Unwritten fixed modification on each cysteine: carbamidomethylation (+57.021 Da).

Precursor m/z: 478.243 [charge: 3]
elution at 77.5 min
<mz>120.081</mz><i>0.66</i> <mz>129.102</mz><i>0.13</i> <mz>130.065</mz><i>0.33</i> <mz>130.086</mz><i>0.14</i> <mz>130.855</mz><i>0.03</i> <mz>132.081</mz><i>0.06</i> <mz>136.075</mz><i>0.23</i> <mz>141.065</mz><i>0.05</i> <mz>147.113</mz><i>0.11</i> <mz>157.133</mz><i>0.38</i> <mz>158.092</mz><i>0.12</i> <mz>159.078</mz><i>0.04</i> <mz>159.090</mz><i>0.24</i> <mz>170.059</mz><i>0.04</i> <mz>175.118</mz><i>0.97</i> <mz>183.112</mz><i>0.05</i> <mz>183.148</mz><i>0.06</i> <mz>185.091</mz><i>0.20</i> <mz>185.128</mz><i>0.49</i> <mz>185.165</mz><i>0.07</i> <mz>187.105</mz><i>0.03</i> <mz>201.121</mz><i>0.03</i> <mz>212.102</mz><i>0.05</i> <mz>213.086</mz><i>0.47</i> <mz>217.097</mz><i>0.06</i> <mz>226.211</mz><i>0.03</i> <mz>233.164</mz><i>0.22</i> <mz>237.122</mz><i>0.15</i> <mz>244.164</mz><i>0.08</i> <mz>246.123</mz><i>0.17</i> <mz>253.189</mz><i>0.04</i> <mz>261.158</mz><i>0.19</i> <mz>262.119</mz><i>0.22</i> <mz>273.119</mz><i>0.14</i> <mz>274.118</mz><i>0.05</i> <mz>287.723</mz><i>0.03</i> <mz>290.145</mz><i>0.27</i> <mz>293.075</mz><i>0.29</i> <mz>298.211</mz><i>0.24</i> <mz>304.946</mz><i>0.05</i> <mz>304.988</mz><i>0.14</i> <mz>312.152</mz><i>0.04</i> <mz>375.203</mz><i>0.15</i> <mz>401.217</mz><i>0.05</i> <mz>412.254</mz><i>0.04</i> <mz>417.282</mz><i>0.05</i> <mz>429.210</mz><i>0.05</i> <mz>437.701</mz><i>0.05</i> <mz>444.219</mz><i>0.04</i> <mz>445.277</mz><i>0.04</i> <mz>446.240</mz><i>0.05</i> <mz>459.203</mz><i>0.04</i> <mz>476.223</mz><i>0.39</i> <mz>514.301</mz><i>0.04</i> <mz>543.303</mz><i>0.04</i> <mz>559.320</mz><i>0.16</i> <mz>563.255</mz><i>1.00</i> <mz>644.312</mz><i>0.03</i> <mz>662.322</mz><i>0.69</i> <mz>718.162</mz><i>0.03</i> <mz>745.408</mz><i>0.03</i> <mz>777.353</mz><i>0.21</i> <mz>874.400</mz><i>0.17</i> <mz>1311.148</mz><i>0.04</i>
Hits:
1. LALFNPDVSWDR 99%
Calculated mass: 1431.7147 Da | Explained intensity: 75% | Cleavages seen: 10 of 11 | Protein match: Cytochrome c oxidase subunit NDUFA4 (Ndufa4, Q62425) | Residues: 36-47 | Order not shown by the fragments: L1-A2
Matched peaks:
* 120.081 = imm F
* 157.133 = a2
* 158.092 = y1-17
* 159.090 = imm W
* 175.118 = y1
* 185.091 = PD-28 internal
* 185.128 = b2
* 187.105 = VS internal
* 212.102 = NP internal
* 213.086 = PD internal
* 233.164 = LF-28 internal
* 246.123 = SW-28 internal
* 261.158 = LF internal
* 262.119 = FN internal
* 273.119 = y2-17
* 274.118 = SW internal
* 290.145 = y2
* 298.211 = b3
* 312.152 = PDV internal
* 375.203 = LFN internal
* 417.282 = a4
* 437.701 = y7^2
* 445.277 = b4
* 446.240 = ALFN internal
* 476.223 = y3
* 559.320 = b5
* 563.255 = y4
* 644.312 = y5-18
* 662.322 = y5
* 777.353 = y6
* 874.400 = y7

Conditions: Sample origin: Mus musculus. Conditions of this sample: material: male germ cells; fraction: fraction 3. The proteins were cleaved with trypsin. These are HCD spectra acquired on Q Exactive HF.